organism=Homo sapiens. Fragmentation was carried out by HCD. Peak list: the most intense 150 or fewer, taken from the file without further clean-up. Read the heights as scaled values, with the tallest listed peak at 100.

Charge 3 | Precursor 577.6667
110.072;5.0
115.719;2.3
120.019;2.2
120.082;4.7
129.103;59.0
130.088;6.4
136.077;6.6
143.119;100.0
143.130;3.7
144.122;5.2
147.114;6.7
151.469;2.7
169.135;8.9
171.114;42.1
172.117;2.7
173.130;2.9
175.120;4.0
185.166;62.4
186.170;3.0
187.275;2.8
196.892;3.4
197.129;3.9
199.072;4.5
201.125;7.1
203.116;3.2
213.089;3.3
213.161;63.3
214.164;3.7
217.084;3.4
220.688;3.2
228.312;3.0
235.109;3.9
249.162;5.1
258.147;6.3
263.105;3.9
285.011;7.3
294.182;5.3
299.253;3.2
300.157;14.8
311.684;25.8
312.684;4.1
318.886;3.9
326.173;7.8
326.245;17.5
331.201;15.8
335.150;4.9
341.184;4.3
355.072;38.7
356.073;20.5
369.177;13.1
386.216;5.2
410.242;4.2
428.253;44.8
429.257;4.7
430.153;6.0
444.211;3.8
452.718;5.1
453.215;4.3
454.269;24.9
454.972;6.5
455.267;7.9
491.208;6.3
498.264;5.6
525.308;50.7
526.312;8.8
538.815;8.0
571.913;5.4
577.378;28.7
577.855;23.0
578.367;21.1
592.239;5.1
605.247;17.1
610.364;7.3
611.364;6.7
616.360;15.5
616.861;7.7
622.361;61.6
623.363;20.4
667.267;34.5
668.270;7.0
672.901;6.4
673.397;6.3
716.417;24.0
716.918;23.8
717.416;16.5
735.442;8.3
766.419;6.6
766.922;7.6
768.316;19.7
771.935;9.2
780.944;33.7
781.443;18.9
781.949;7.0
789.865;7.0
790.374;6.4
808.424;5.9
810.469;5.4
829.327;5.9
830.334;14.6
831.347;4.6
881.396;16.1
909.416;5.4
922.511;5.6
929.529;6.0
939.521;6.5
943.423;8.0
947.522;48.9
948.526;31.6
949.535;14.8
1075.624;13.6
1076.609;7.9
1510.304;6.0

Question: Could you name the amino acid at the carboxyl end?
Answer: K = lysine.

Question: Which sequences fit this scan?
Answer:
1. GIESLGVKPDLPPPPSK - confident

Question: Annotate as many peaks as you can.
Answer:
| m/z | ion |
|---|---|
| 147.114 | y1 |
| 331.201 | y3 |
| 428.253 | y4 |
| 525.308 | y5 |
| 622.361 | y6 |
| 311.684 | y6^2 |
| 735.442 | y7 |
| 947.522 | y9 |
| 1075.624 | y10 |
| 616.360 | y12^2 |
| 672.901 | y13^2 |
| 716.417 | y14^2 |
| 780.944 | y15^2 |
| 171.114 | b2 |
| 300.157 | b3 |
| 129.103 | y1-H2O |
| 130.088 | y1-NH3 |
| 410.242 | y4-H2O |
| 929.529 | y9-H2O |
| 771.935 | y15-H2O^2 |
| 369.177 | b4-H2O |
| 143.119 | a2 |
| 173.130 | internal SL-CO |
| 199.072 | internal ES-H2O |
| 201.125 | internal SL |
| 213.089 | internal PD |
| 217.084 | internal ES |
| 258.147 | internal SLG |
| 326.173 | internal PDL |
| 341.184 | internal KPD |
| 454.269 | internal KPDL |
| 144.122 | a2+i |
| 172.117 | b2+i |
| 429.257 | y4+i |
| 526.312 | y5+i |
| 616.861 | y12^2+i |
| 623.363 | y6+i |
| 673.397 | y13^2+i |
| 716.918 | y14^2+i |
| 717.416 | y14^2+2i |
| 781.443 | y15^2+i |
| 781.949 | y15^2+2i |
| 948.526 | y9+i |
| 949.535 | y9+2i |

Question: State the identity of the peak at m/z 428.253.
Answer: m/z 428.253 is assigned as y4, that is, the last 4 residues (PPSK), charge 1+.

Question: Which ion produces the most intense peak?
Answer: The ion observed at m/z 143.119 is a2. It represents the first 2 residues (GI), charge 1+, minus CO.

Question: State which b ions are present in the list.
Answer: b2 and b3.

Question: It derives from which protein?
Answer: Host cell factor 1 (HCFC1, P51610), residues 1787 to 1803.